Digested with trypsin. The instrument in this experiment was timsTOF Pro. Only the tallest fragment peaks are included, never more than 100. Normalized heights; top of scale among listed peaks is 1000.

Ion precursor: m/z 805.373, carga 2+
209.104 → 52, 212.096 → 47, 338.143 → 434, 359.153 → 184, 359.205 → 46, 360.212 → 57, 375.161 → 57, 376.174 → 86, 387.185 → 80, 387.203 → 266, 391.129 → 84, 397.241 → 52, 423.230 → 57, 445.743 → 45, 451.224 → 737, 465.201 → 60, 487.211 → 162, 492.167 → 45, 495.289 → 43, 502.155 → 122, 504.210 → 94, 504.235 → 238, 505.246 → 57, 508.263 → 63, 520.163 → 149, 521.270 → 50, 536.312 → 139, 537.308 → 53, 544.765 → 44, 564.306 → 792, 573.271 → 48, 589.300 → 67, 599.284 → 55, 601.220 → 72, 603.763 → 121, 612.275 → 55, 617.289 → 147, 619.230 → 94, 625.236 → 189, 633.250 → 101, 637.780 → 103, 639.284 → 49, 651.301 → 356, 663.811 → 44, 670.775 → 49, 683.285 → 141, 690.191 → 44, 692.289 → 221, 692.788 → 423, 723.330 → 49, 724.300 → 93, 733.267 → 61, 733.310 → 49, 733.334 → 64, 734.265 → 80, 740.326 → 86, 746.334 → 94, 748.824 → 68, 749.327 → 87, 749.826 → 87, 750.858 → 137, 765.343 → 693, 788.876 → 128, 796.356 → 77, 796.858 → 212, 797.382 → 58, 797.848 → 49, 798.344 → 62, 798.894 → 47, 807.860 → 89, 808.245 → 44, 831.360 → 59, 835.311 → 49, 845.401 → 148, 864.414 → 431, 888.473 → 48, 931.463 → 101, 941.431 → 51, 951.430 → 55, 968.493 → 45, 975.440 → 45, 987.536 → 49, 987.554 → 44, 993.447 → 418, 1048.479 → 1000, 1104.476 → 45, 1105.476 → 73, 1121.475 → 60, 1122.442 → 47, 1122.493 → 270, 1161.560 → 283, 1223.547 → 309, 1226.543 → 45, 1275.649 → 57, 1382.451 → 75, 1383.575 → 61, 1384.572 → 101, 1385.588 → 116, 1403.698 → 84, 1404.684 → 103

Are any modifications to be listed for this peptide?
Yes, the peptide bears carbamidomethylation on C3.

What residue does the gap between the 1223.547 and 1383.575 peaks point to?
Spacing 160.028 -> cysteine (C) with carbamidomethylation, residue mass 160.031.

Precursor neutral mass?
1608.731 Da = 2 × (m/z − 1.00728).

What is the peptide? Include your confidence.
LLC[+57.0215]TEEVNFQNDK (0.99)

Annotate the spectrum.
376.174 = y3; 504.235 = y4; 651.301 = y5; 765.343 = y6; 864.414 = y7; 993.447 = y8; 1122.493 = y9; 1223.547 = y10; 612.275 = y10++; 1383.575 = y11; 692.289 = y11++; 748.824 = y12++; 387.203 = b3; 617.289 = b5; 746.334 = b6; 845.401 = b7; 359.153 = y3-NH3; 487.211 = y4-NH3; 975.440 = y8-H2O; 1104.476 = y9-H2O; 1105.476 = y9-NH3; 603.763 = y10-NH3++; 683.285 = y11-H2O++; 740.326 = y12-NH3++; 599.284 = b5-H2O; 941.431 = b8-H2O; 359.205 = a3; 796.356 = p-H2O++; 796.858 = p-NH3++; 504.210 = int(LC[+57.0215]TE); 520.163 = int(C[+57.0215]TEE); 749.327 = y12++ M+1; 749.826 = y12++ M+2; 1384.572 = y11 M+1

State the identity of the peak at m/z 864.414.
Peak m/z 864.414 -> y7: the last 7 residues (VNFQNDK), charge 1+.

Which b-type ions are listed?
b3, b5, b6 and b7.

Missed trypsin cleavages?
No.

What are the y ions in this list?
y3, y4, y5, y6, y7, y8, y9, y10, y11 and y12.